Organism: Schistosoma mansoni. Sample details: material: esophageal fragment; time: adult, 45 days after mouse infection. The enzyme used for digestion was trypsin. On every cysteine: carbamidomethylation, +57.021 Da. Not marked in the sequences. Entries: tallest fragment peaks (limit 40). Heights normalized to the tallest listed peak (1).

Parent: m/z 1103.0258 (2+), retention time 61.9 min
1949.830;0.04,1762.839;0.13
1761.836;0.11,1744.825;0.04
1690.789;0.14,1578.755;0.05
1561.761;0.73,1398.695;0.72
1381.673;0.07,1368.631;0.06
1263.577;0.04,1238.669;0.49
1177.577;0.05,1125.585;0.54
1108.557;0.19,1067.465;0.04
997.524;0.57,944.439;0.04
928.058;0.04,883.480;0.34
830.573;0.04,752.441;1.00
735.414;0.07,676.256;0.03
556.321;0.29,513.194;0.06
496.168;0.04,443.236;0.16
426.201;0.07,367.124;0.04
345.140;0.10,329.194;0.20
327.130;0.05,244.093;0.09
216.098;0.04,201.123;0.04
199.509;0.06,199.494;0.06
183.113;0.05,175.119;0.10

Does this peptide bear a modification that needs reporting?
No, there is none to report.

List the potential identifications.
LSAGDAEYCLQNMPVLNGPR
Estimated confidence: very high

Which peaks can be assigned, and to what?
{"y7": 752.44, "y13": 1561.76, "y12": 1398.70, "y9": 997.52, "y10": 1125.59, "y11": 1238.67, "y8": 883.48, "y5": 556.32, "y3": 329.19, "y10-NH3": 1108.56, "y4": 443.24, "y14": 1690.79, "y15 isotope": 1762.84, "y15": 1761.84, "y1": 175.12, "internal AGD": 244.09, "y7-NH3": 735.41, "y12-NH3": 1381.67, "b5-H2O": 426.20, "b2-H2O": 183.11, "internal SAG": 216.10, "b2": 201.12}